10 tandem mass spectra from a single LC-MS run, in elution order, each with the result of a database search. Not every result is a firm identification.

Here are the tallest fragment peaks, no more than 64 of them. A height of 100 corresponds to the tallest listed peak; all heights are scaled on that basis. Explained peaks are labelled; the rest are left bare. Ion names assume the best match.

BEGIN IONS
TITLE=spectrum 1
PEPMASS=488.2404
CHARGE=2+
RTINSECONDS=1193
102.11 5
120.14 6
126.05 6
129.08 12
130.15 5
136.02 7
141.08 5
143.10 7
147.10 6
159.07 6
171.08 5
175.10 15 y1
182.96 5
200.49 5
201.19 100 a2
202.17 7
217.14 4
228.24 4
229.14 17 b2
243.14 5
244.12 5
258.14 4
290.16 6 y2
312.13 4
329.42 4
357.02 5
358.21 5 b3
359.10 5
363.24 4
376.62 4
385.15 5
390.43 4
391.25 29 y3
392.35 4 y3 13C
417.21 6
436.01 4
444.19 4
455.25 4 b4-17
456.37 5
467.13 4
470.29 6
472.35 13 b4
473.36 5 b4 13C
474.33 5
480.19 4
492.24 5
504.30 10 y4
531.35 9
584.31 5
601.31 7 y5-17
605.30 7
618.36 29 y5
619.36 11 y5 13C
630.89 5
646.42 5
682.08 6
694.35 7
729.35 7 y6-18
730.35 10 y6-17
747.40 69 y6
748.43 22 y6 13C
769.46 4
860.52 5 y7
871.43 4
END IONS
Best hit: DIQ[Deamidated]NITDR - 0.95

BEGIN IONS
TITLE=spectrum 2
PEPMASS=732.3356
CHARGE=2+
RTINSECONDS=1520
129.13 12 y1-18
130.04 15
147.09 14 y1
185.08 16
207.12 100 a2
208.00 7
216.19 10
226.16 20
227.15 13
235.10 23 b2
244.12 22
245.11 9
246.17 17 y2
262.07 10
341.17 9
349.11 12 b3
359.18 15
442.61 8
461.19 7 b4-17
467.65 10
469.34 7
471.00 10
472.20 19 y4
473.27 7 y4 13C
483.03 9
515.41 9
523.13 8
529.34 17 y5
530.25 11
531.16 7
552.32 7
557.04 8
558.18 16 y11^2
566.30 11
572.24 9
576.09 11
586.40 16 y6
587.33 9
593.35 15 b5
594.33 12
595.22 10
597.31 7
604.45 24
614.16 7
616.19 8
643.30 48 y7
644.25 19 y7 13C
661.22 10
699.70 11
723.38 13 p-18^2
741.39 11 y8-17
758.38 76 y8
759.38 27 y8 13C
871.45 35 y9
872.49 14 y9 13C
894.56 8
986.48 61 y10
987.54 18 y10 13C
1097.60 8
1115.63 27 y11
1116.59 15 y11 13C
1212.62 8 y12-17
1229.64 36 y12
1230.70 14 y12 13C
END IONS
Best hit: SFNEDIN[Deamidated]GGGPEVK - 0.90

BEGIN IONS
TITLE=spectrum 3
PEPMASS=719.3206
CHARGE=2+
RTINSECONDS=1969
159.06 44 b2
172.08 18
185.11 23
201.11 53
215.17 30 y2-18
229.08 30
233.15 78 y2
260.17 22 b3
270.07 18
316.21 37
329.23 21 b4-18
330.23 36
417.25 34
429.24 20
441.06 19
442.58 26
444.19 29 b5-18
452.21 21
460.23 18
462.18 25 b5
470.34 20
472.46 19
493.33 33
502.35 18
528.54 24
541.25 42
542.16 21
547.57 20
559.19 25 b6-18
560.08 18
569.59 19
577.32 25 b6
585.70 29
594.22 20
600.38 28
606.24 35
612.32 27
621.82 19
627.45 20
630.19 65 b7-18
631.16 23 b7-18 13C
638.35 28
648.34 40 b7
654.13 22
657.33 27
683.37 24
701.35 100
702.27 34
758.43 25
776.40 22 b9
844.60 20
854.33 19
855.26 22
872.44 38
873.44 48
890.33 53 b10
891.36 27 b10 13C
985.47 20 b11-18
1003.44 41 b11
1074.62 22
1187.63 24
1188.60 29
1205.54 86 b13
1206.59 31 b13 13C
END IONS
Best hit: TGTSDDAAGNLSDLT - 0.99

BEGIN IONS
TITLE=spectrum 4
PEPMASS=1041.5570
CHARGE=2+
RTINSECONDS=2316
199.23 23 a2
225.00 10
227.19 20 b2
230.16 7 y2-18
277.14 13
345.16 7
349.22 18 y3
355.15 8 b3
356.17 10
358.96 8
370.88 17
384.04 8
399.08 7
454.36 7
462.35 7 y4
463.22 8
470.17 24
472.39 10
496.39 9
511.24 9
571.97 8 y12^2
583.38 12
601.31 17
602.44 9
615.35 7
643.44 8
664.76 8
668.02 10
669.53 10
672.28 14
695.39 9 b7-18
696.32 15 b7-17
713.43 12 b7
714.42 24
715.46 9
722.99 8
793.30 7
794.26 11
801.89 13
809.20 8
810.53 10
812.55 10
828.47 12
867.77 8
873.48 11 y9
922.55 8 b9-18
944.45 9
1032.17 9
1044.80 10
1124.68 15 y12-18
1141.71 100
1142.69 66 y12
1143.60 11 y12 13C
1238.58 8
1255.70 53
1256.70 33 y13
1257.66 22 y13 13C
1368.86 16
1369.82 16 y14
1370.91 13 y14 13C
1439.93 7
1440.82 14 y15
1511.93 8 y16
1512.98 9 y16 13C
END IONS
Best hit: LIQTDAAINPGN[Deamidated]SGGPLLTTK - 0.40; or LIQ[Deamidated]TDAAINPGNSGGPLLTTK - 0.35; or LIQTDAAIN[Deamidated]PGNSGGPLLTTK - 0.20
Too few site-determining ions to place the modification firmly.

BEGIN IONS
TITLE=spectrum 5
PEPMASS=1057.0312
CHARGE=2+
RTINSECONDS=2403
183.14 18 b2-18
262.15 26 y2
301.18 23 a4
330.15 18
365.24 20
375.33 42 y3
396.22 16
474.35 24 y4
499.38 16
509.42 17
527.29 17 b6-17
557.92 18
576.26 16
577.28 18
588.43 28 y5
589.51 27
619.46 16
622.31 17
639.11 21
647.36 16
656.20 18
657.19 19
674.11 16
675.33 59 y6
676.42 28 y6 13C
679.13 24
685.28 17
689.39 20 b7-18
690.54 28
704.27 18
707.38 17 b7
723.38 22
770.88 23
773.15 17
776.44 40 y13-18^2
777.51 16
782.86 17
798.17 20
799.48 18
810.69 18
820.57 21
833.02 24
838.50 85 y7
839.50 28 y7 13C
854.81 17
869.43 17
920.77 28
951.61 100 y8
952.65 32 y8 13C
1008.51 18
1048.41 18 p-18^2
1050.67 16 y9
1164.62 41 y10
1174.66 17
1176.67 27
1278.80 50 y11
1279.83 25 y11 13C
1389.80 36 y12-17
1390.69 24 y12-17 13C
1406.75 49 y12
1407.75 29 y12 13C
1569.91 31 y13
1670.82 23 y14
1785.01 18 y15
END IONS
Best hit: ISGANTYQNNVLYSNVLDK - 0.99

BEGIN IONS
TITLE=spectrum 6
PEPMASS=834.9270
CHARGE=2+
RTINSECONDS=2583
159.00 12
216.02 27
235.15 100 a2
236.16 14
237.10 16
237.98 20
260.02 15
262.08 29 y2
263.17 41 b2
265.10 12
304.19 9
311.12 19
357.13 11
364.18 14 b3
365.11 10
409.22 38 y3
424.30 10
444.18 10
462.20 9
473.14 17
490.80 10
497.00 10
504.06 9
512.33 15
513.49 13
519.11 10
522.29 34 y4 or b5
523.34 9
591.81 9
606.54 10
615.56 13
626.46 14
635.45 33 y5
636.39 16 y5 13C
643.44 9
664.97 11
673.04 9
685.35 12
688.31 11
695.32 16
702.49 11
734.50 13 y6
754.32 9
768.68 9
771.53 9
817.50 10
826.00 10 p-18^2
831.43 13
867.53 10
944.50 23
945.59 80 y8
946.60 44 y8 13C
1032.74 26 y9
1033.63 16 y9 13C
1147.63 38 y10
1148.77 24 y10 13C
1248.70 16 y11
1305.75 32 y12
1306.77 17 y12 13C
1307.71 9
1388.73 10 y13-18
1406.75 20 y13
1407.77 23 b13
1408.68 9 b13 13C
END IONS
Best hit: VYTGTN[Deamidated]SPNVLLFDK - 0.55; or VYTGTNSPN[Deamidated]VLLFDK - 0.40
Too few site-determining ions to place the modification firmly.

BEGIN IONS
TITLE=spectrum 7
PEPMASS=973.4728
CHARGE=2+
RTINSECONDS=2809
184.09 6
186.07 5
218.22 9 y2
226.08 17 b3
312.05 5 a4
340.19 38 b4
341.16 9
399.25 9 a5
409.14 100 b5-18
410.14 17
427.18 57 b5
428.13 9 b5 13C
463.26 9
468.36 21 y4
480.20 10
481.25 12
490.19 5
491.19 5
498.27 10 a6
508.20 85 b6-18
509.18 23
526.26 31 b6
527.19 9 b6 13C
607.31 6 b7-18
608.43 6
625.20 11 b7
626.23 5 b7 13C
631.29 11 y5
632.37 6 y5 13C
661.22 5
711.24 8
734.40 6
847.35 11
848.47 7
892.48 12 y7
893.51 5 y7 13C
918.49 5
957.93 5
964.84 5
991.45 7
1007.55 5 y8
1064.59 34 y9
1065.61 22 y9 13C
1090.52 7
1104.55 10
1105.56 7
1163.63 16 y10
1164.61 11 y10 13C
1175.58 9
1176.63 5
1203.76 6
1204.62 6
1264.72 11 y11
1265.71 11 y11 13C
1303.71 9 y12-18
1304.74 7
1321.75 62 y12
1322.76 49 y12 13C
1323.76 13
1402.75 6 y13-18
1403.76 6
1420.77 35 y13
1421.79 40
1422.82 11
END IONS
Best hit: GD[Dehydrated]ANSVVGTVGDNFYHIAK - 0.85

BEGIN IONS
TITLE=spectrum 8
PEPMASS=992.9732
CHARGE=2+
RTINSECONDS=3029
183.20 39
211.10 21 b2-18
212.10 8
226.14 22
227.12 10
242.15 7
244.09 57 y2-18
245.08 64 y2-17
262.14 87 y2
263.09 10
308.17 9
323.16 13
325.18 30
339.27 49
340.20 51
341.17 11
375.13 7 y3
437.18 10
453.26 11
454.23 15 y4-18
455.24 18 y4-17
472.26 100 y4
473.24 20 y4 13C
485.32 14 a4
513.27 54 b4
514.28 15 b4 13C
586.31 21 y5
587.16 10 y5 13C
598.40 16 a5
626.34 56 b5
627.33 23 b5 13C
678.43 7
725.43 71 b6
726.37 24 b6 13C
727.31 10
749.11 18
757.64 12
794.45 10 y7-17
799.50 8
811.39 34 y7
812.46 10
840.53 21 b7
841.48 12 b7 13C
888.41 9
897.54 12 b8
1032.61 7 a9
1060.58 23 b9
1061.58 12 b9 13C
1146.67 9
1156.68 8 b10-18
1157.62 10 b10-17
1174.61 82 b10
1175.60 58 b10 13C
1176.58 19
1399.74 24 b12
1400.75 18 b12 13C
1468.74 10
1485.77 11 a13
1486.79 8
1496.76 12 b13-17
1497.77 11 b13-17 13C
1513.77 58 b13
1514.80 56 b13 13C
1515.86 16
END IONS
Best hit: DIFHIVDGYNPQNPIQD - 0.99

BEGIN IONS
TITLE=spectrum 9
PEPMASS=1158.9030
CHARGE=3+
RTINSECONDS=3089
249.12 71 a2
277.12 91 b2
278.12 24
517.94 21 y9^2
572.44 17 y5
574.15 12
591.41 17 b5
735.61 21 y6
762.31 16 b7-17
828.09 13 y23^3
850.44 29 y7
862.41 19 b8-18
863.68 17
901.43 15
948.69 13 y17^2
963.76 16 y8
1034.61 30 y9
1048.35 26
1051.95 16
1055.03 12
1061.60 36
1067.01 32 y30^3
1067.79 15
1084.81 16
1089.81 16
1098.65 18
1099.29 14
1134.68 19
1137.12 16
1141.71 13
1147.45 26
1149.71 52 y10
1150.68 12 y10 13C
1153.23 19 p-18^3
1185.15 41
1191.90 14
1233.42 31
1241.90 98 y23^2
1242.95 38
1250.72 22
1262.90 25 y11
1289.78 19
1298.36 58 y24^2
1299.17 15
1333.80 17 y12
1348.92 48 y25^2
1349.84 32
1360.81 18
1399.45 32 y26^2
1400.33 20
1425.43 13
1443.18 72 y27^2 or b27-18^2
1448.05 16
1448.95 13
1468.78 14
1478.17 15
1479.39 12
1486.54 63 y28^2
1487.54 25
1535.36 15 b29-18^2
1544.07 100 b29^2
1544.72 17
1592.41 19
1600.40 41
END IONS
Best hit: YLLNSSTTINTANADMNSDN[Deamidated]AIDAIDYALLKK - 0.45; or YLLNSSTTINTANADMN[Deamidated]SDNAIDAIDYALLKK - 0.30; or YLLNSSTTINTAN[Deamidated]ADMNSDNAIDAIDYALLKK - 0.15
Too few site-determining ions to place the modification firmly.

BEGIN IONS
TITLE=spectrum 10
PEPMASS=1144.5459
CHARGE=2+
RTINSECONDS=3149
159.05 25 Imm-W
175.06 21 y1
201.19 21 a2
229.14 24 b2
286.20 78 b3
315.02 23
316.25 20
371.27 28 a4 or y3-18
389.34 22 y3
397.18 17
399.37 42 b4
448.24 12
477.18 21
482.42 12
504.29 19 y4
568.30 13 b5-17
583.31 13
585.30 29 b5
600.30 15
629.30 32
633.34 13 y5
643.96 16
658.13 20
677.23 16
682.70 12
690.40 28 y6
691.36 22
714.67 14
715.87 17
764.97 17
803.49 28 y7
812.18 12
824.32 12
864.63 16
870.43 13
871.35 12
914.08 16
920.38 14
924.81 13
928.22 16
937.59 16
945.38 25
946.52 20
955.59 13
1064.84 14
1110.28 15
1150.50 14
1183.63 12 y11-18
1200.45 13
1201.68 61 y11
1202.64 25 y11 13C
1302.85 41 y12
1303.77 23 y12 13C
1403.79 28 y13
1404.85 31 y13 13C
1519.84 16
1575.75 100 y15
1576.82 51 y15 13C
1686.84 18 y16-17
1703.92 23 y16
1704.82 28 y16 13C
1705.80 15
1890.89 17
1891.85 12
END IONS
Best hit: DLGIWQGDTTGD[Dehydrated]LMLGEDLTR - 0.80

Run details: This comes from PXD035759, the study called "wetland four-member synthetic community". The sample: organism: Ruminiclostridium cellulolyticum + Desulfovibrio vulgaris + Methanospirillum hungatei + Methanosaeta concilii; strain: H10 + Hildenborough + JF-1 + GP6; material: cells (quad-culture cell pellet); medium: modified VM medium with 10 g/L cellulose. Proteins were digested with trypsin. The measurements used LTQ Orbitrap Elite as the mass spectrometer and HCD for fragmentation. Expect fragment mass errors of up to 0.5 m/z.